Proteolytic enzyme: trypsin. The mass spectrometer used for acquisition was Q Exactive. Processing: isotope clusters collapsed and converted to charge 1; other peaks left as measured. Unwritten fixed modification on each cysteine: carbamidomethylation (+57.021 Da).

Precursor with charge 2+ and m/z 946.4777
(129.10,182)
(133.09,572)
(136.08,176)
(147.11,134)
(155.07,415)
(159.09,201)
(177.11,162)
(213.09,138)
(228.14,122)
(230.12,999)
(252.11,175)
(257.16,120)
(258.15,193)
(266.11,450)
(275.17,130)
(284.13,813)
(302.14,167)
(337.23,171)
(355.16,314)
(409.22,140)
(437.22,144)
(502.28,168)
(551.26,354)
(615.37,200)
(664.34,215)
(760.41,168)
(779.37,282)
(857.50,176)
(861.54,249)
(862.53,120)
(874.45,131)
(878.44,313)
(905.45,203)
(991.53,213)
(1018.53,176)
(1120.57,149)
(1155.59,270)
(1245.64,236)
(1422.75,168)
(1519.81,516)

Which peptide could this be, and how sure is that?
[Acetyl]-GTTAPGPIHLLELCDQK - 90%

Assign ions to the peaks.
  284.13 b3-H2O
  1519.81 y13
  355.16 b4-H2O
  1155.59 y9
  905.45 y7
  615.37 internal PGPIHL
  258.15 y2-NH3
  129.10 y1-H2O
  1018.53 y8
  502.28 internal PGPIH
  760.41 y13++
  1422.75 y12
  302.14 b3
  147.11 y1
  874.45 b9
  275.17 y2
  257.16 y2-H2O

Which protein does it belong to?
Inner centromere protein (INCENP, Q9NQS7), residues 2 to 18.

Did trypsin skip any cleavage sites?
No, none.

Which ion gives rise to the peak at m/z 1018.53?
The peak at m/z 1018.53 comes from y8, that is, the last 8 residues (LLELCDQK), charge 1+.